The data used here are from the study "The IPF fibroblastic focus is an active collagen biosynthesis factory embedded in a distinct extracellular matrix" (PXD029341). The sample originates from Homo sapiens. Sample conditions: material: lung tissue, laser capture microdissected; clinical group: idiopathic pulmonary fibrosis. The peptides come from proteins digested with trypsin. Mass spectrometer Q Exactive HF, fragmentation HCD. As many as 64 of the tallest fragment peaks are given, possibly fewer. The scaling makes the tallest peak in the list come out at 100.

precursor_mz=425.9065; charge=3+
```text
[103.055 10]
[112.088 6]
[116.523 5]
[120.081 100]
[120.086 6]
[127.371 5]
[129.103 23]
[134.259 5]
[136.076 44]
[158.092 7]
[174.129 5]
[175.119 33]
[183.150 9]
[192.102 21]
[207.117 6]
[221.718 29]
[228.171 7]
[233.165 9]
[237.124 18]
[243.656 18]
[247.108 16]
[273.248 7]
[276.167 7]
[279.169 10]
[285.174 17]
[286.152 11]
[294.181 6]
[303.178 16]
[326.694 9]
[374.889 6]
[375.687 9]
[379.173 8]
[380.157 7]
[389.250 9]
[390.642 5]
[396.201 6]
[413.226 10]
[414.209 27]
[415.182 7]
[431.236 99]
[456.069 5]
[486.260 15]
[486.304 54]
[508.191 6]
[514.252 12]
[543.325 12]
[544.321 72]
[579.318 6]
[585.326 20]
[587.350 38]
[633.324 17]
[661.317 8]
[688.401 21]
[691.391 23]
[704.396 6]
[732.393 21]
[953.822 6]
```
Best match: VKEEVFIQQR, 0.99
Modifications: none
Molecular formula: C57H94N16O17
Calculated mass: 1274.6983 Da
Precursor error: -0.5 ppm
Backbone bonds with an ion: 7 of 9
Neutral mass: 1274.698 Da
Residues whose order the peaks leave open: V1-K2
Interpreted peaks: imm F 120.081; y3 431.236; y4 544.321; y1 175.119; y3-NH3 414.209; y5 691.391; b6 732.393; b5 585.326; y2 303.178; b4 486.260; y2-NH3 286.152; y3-H2O 413.226; b2 228.171; y1-NH3 158.092; a6 704.396; imm R-NH3 112.088
Probable co-eluting peptide: YTTPLTR (2+), giving y2 276.167; y3 389.250; y4 486.304; y5 587.350; y6 688.401